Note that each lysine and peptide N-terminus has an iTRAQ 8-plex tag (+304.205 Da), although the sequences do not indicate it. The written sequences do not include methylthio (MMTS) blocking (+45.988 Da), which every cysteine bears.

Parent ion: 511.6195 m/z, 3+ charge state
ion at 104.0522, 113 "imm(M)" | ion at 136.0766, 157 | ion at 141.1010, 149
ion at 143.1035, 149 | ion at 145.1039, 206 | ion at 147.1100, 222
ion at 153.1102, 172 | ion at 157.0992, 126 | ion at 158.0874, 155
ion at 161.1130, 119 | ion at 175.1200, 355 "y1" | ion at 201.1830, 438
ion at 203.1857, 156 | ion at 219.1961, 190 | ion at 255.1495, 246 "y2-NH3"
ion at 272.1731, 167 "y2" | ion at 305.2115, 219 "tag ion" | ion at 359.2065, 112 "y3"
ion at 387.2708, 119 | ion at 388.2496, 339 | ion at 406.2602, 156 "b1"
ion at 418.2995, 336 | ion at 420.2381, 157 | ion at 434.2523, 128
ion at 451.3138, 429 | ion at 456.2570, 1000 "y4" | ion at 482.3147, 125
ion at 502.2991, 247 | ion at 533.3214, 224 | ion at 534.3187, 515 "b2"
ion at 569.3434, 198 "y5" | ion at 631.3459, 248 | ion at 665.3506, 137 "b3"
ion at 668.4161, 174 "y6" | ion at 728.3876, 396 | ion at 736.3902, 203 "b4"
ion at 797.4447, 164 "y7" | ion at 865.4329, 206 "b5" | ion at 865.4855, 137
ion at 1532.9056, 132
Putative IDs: {"TQMAEVLPSPR": 0.99}
Molecular formula: C59[13C]7H113N18[15N]O20S
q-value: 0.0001
Protein's organism: Homo sapiens

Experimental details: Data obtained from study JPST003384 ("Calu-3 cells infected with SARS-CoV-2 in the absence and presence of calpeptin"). Organism(s): Homo sapiens. The sample: strain: Calu-3; material: cells. Protease for the digest: trypsin. For these measurements the instrument was TripleTOF 5600.